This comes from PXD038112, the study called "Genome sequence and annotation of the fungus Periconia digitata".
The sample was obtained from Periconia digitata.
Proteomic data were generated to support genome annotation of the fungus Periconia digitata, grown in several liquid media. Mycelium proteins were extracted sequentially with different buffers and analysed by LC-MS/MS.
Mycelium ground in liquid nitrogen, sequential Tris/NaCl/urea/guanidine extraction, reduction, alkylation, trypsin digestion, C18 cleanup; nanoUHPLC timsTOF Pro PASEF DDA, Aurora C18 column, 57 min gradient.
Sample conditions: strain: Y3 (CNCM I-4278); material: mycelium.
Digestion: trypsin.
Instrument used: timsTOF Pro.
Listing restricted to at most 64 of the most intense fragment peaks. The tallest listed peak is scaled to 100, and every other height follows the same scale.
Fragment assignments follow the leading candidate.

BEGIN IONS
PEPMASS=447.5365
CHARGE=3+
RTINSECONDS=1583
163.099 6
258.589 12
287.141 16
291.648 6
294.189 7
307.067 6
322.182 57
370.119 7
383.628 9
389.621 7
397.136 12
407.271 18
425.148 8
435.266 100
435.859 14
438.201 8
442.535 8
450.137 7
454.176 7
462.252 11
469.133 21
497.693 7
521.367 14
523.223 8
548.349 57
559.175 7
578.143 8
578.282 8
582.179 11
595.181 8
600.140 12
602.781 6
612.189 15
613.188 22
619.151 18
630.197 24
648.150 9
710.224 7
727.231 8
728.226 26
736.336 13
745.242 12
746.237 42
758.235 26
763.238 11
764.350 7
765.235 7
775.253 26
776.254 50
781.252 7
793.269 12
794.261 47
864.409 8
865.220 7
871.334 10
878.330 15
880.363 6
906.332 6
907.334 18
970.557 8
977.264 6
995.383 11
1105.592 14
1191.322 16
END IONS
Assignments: [(294.189, "a3"), (322.182, "b3"), (397.136, "y6 2+"), (407.271, "a4"), (435.266, "b4"), (462.252, "y4"), (497.693, "b8 2+"), (548.349, "b5"), (612.189, "y5-H2O"), (630.197, "y5"), (775.253, "y6-H2O"), (793.269, "y6"), (906.332, "y7")]
Sequence: HALIIYDDLSK with an iron(III) ion in place of three protons (+52.911 Da) (unlocalised)
Confidence: high, 90%
Protein: ATP synthase subunit alpha (PDIGIT_LOCUS2153, A0A9W4U388)
Position in protein: 307-317